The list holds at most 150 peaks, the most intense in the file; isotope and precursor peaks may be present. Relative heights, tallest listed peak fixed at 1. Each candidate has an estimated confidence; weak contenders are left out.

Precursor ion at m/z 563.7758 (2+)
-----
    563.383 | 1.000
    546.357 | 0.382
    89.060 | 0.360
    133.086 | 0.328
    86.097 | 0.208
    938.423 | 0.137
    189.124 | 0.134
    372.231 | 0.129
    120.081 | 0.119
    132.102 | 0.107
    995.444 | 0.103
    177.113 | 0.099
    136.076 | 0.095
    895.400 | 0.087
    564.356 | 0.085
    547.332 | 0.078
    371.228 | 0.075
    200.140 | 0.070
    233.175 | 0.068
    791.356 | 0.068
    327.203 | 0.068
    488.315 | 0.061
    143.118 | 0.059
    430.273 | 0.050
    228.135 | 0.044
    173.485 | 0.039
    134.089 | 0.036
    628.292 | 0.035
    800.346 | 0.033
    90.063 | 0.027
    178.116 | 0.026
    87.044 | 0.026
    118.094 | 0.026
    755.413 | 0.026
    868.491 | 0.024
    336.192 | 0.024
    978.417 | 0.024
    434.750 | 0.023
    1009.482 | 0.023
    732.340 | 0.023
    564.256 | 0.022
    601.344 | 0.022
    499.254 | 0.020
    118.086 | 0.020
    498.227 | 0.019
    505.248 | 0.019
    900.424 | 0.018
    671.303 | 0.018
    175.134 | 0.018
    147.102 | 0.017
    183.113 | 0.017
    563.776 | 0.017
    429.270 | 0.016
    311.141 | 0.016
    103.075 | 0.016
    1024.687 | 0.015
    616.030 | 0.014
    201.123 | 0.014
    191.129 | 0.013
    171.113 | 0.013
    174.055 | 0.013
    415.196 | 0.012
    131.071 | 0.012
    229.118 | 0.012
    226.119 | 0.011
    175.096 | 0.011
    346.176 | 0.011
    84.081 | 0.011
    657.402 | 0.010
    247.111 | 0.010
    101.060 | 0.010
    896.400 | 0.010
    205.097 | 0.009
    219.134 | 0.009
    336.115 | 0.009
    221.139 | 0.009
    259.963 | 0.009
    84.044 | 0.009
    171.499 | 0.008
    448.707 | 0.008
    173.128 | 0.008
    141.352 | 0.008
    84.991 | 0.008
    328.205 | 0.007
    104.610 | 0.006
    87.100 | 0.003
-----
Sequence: NLVEGDYFGL
Probability: 99%
Mods: none | Calculated mass: 1125.5342 Da | Mass error: +2.5 ppm | Intensity explained: 27% | Backbone bonds with an ion: 7 of 9 | From protein: FERM, ARHGEF and pleckstrin domain-containing protein 1 (FARP1, Q9Y4F1) | Taxon: Homo sapiens | Precursor neutral mass: 1125.537 Da
Fragment matches: 84.044 immonium E-H2O, 86.097 immonium L/I, 87.100 immonium L/I isotope, 120.081 immonium F, 132.102 y1, 136.076 immonium Y, 171.113 y2-H2O, 189.124 y2, 200.140 a2, 228.135 b2, 327.203 b3, 328.205 b3 isotope, 336.192 y3, 499.254 y4, 563.776 p²⁺, 628.292 b6, 671.303 y6, 791.356 b7, 800.346 y7, 938.423 b8, 978.417 b9-NH3, 995.444 b9

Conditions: The sample was taken from Homo sapiens. Experimental condition: run type: fraction series; strain: SK-N-MC expressing HLA-A*02:01; material: cells; health: Ewing sarcoma; treatment: untreated; extract: HLA class I peptides (bb7.2 immunoprecipitation); fraction: 2. Protease treatment was omitted before the peptides were measured. MS/MS acquired on Orbitrap Fusion.